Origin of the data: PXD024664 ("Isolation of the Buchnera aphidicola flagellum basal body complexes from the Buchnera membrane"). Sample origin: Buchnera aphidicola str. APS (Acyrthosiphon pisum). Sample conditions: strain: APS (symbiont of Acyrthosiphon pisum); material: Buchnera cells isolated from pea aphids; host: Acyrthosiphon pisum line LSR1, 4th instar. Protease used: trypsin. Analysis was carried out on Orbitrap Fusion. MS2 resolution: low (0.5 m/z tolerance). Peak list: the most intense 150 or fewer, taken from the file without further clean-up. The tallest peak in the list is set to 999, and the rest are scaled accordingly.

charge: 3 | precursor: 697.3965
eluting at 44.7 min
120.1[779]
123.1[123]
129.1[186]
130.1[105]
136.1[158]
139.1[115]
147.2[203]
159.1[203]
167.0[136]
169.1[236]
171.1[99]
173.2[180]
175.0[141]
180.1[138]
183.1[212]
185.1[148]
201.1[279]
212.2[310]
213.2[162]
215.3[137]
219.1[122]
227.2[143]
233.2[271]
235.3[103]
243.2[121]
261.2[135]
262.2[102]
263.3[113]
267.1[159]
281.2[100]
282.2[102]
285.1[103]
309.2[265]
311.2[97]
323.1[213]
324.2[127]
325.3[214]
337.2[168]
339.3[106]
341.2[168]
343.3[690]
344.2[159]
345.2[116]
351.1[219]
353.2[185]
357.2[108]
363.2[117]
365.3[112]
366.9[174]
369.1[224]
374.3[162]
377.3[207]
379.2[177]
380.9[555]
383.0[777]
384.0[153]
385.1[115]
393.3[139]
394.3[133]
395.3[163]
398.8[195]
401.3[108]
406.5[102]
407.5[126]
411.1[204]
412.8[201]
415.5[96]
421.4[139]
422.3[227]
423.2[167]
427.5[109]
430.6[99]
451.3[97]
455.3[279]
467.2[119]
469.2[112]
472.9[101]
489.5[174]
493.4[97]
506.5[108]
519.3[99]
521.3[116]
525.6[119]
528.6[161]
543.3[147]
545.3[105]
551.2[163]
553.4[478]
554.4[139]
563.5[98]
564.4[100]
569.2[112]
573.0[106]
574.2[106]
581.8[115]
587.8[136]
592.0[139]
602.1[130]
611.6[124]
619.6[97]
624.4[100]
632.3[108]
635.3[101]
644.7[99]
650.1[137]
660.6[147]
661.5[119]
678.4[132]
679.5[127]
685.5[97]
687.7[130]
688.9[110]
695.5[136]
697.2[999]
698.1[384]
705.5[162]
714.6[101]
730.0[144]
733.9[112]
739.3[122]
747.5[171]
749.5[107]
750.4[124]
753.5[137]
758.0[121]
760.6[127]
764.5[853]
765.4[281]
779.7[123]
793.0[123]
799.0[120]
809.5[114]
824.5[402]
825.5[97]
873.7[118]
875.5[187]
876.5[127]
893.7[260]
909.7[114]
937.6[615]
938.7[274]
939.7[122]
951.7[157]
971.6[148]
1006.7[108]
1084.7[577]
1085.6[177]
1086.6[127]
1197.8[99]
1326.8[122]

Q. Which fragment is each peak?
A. 147.2 (y1 +K); 343.3 (y3 +PV); 553.4 (y5 +PI); 764.5 (y7 +PN); 383.0 (y7++); 893.7 (y8 +E); 1006.7 (y9 +I); 261.2 (b2 +LM(+15.99)); 374.3 (b3 +L); 624.4 (b5 +LH); 753.5 (b6 +E); 377.3 (b6++); 824.5 (b7 +A); 937.6 (b8 +L); 1084.7 (b9 +F); 1197.8 (b10 +I); 1326.8 (b11 +E); 129.1 (y1-H2O); 747.5 (y7-NH3); 243.2 (b2-H2O); 233.2 (a2); 120.1 (immonium F); 554.4 (y5 M+1); 765.4 (y7 M+1); 825.5 (b7 M+1); 938.7 (b8 M+1); 1085.6 (b9 M+1)

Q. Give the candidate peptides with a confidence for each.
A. LM(+15.99)LLHEALFIEPNPIPVK
Chance of being right: 99%
Next best: nothing close

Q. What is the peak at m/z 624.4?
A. The annotation at m/z 624.4 is b5, which stands for the first 5 residues (LMLLH), charge 1+.

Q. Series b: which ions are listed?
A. b2, b3, b5, b6, b7, b8, b9, b10 and b11.